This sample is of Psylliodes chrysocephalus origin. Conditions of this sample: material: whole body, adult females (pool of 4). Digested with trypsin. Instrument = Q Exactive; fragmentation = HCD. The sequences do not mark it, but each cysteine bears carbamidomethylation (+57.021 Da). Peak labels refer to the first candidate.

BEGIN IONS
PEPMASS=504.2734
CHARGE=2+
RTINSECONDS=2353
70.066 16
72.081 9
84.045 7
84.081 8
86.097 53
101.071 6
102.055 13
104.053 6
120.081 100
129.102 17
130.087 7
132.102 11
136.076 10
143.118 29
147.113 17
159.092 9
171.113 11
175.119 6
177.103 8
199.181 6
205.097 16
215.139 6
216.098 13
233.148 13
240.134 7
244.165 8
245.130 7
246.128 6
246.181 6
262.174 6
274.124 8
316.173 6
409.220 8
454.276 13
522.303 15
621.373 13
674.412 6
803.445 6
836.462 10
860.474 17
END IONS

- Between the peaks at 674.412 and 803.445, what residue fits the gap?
  Gap: 129.033 | Match: glutamate (E) | Residue mass: 129.043

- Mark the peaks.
  72.081 (immonium V) | 84.045 (immonium E-H2O) | 84.081 (immonium K-NH3) | 86.097 (immonium L/I) | 102.055 (immonium E) | 120.081 (immonium F) | 129.102 (y1-H2O) | 130.087 (y1-NH3) | 147.113 (y1) | 177.103 (a2) | 205.097 (b2) | 246.181 (y2) | 674.412 (y6) | 803.445 (y7) | 860.474 (y8)

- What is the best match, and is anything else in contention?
  FGESDLLVK (confidence 99%)
Likely also present: GISQVIFSR/2 at m/z 503.79, with 171.113 (b2) | 175.119 (y1) | 409.220 (y3) | 522.303 (y4) | 621.373 (y5) | 836.462 (y7)